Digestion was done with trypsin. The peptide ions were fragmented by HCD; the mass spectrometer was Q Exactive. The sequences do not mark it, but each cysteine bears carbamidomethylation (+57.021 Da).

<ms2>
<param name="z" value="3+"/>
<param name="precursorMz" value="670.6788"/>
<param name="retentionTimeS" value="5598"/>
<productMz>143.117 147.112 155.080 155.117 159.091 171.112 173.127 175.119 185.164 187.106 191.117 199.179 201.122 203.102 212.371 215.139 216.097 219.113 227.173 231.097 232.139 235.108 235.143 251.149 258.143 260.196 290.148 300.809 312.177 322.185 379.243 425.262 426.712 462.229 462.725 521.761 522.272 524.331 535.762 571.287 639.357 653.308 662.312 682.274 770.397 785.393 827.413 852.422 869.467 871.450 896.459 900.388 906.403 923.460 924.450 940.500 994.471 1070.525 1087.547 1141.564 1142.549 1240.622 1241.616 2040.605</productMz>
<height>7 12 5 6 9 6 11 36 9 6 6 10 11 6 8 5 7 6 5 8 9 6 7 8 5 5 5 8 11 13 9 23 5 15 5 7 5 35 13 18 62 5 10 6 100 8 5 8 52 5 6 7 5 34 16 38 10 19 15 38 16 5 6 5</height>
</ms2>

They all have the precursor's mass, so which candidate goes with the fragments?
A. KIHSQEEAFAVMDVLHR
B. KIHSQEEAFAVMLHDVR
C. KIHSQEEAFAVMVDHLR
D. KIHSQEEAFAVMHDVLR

It's A: KIHSQEEAFAVMDVLHR.

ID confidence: 99%
Peak assignments: internal AV-28 (143.117); internal AV (171.112); y1 (175.119); internal AF-28 (191.117); internal SQ (216.097); internal AF (219.113); internal IH (251.149); internal AFA (290.148); y2 (312.177); b3 (379.243); y3 (425.262); b7^2+ (426.712); b8^2+ (462.229); y4 (524.331); b9^2+ (535.762); b10^2+ (571.287); y5 (639.357); y6 (770.397); b7 (852.422); y7 (869.467); b8 (923.460); y8 (940.500); b9 (1070.525); b10 (1141.564); b11 (1240.622); b11 13C (1241.616)